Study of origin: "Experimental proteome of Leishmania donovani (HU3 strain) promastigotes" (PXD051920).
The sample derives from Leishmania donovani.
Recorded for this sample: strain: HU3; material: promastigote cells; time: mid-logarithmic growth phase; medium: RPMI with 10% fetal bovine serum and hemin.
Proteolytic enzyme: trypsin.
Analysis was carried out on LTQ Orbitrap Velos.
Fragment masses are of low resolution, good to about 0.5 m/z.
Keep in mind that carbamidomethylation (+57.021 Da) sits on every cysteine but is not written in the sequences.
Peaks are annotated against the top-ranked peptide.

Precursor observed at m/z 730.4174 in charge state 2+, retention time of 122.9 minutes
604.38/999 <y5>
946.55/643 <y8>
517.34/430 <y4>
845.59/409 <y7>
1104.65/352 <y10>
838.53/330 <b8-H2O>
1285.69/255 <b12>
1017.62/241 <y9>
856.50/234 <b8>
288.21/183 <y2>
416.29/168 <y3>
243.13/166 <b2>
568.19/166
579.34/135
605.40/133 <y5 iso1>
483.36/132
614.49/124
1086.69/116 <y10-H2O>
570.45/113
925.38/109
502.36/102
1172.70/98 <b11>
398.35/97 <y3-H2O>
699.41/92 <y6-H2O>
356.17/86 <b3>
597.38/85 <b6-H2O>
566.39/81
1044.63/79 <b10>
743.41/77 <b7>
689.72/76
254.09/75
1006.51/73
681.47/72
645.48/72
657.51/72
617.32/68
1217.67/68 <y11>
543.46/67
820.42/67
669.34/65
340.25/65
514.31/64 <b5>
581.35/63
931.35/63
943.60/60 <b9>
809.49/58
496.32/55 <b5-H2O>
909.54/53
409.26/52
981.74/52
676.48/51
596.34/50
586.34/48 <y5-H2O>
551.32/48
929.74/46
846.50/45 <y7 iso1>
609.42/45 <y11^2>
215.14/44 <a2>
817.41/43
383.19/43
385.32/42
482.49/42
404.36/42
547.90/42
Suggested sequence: LELSATQISTQIR (prob. 0.99)
Error: +11.0 ppm
Backbone bonds with an ion: 11 of 12
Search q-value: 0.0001